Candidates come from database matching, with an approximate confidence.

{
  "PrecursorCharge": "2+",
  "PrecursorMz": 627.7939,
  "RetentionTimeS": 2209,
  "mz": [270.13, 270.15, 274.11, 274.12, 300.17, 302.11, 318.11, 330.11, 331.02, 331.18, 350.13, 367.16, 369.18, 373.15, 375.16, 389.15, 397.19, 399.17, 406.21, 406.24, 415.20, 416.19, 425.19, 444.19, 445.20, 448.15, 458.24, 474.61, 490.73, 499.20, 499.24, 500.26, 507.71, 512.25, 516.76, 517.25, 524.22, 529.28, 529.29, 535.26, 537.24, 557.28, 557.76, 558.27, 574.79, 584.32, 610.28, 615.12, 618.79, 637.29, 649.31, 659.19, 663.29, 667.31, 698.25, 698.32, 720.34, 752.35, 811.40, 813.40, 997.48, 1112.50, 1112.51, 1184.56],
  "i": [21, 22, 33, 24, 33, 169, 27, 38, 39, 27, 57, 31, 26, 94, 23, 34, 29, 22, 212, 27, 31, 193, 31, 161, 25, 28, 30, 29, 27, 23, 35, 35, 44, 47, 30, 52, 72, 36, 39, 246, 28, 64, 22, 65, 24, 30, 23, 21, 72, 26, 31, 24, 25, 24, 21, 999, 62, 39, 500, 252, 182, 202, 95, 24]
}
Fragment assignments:
300.17 → internal-WL
302.11 → internal-DW
331.18 → y(3)-H2O
350.13 → internal-YEG
373.15 → internal-ADW
389.15 → internal-EGMA
406.21 → y(4)
415.20 → internal-DWL
416.19 → a(4)
444.19 → b(4)
490.73 → y(8)-NH3²⁺
499.24 → y(8)²⁺
517.25 → y(5)-H2O
529.28 → a(5)
535.26 → y(5)
557.28 → b(5)
618.79 → p-H2O²⁺
698.32 → y(6)
720.34 → b(6)
811.40 → y(7)
997.48 → y(8)
1112.51 → y(9)
Assignment: AADWLYEGMAK
Estimated confidence: almost certain, 99%
Modifications: none

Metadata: The sample derives from Brucella abortus. Sample conditions: material: cell lysate; extract: Strep-tag affinity pull-down of MpcA (MagStrep XT beads). The proteins were cleaved with trypsin. The mass spectrometer was timsTOF Pro.